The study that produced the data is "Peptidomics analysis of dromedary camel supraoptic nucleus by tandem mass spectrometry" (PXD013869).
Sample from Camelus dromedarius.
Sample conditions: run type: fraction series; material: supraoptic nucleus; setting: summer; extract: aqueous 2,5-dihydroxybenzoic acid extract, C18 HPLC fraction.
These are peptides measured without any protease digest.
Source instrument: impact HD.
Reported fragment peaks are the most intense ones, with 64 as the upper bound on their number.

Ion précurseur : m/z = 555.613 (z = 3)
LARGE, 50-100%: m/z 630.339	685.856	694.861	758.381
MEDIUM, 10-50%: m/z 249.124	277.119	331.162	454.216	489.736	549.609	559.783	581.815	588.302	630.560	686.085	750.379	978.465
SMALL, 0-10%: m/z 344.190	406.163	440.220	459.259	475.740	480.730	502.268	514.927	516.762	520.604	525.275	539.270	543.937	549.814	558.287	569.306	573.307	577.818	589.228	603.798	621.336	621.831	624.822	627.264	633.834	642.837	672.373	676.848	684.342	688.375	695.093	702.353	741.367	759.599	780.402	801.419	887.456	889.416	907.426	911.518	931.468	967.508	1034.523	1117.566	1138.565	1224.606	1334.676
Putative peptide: FEEPKFEAVEKPQS
Conf.: very strong
PTMs: none
Formula: C76H113N17O25
Calculated mass: 1663.8094 Da
Explained intensity: 69%
Cleavages seen: 11 of 13
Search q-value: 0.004
Protein match: ATP synthase peripheral stalk subunit F6, mitochondrial (Cadr_000001018, A0A5N4EK76)
Protein positions: 179-192
Precursor neutral mass: 1663.817 Da
Annotated peaks: 630.34 -> y11^2+; 685.86 -> y12-18^2+; 694.86 -> y12^2+; 588.30 -> y5; 549.61 -> prec-18^3+; 750.38 -> y13-18^2+; 331.16 -> y3; 277.12 -> b2; 489.74 -> b8^2+; 249.12 -> a2; 581.82 -> y10^2+; 454.22 -> b7^2+; 978.47 -> b8; 406.16 -> b3; 459.26 -> y4; 573.31 -> internal-PKFEA; 621.83 -> y11-17^2+; 344.19 -> y6^2+; 502.27 -> internal-EPKF; 887.46 -> y8; 780.40 -> b13^2+; 907.43 -> b7; 1034.52 -> y9; 672.37 -> internal-PKFEAV; 539.27 -> b9^2+; 603.80 -> b10^2+; 621.34 -> y11-18^2+; 889.42 -> b7-18; 480.73 -> b8-18^2+; 1334.68 -> b11